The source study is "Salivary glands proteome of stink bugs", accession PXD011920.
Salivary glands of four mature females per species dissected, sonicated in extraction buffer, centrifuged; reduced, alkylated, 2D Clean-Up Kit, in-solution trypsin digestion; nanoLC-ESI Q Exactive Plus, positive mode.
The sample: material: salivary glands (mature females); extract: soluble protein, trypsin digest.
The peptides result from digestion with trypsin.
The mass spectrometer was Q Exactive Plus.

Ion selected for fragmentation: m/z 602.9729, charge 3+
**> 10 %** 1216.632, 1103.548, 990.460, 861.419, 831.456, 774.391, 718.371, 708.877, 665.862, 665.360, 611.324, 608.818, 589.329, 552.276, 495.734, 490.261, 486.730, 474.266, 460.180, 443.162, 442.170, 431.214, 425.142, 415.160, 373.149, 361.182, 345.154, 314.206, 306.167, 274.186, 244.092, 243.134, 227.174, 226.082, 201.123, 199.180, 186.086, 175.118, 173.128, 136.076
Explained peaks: 175.118 -> y(1) | 361.182 -> y(3) | 474.266 -> y(4) | 611.324 -> y(5) | 306.167 -> y(5)^2 | 774.391 -> y(6) | 861.419 -> y(7) | 431.214 -> y(7)^2 | 990.460 -> y(8) | 495.734 -> y(8)^2 | 1103.548 -> y(9) | 552.276 -> y(9)^2 | 1216.632 -> y(10) | 608.818 -> y(10)^2 | 665.360 -> y(11)^2 | 708.877 -> y(12)^2 | 244.092 -> b(2) | 486.730 -> y(8)-H2O^2 | 226.082 -> b(2)-H2O | 373.149 -> b(3)-H2O | 460.180 -> b(4)-H2O | 173.128 -> int SI-CO | 199.180 -> int IL-CO | 201.123 -> int SI | 227.174 -> int IL | 243.134 -> int IE | 314.206 -> int SIL | 136.076 -> Imm-Y | 665.862 -> y(11)^2+i
What it could be:
1. ENFSILIESYHIADR | confident, 99%
Elemental formula: C81H123N21O26
Explained intensity: 76%
Cleavages seen: 12 of 14
Neutral mass: 1805.897 Da
Residues the ladder does not order: E1-N2, A13-D14